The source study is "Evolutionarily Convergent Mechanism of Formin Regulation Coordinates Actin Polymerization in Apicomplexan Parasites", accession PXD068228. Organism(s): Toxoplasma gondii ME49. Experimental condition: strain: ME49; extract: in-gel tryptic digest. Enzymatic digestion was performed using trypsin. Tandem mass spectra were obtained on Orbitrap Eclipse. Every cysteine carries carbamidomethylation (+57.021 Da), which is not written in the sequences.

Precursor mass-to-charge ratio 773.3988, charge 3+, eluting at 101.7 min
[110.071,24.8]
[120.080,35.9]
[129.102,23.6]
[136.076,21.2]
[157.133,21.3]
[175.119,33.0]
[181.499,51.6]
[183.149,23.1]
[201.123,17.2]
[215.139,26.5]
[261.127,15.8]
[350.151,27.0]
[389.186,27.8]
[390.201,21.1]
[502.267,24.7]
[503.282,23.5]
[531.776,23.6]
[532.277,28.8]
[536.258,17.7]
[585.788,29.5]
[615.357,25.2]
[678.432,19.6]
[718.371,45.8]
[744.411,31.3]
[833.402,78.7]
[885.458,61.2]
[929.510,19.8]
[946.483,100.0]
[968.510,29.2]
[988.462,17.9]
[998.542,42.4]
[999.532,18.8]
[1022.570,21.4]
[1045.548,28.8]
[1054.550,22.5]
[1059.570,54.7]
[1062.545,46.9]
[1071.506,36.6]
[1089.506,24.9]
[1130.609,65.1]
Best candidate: LM(ox)QLLEEDTVAILDSQLNEK [confident, 99%]
Modified residues: oxidation on M2 | Calculated mass: 2317.1723 Da | Backbone bonds with an ion: 13 of 19
Explained peaks:
129.102 → y1-H2O
201.123 → int TV
261.127 → b2
389.186 → b3
390.201 → y3
502.267 → b4
503.282 → y4
615.357 → b5
718.371 → y6
833.402 → y7
946.483 → y8
988.462 → b8
1059.570 → y9
1071.506 → b9-H2O
1089.506 → b9
1130.609 → y10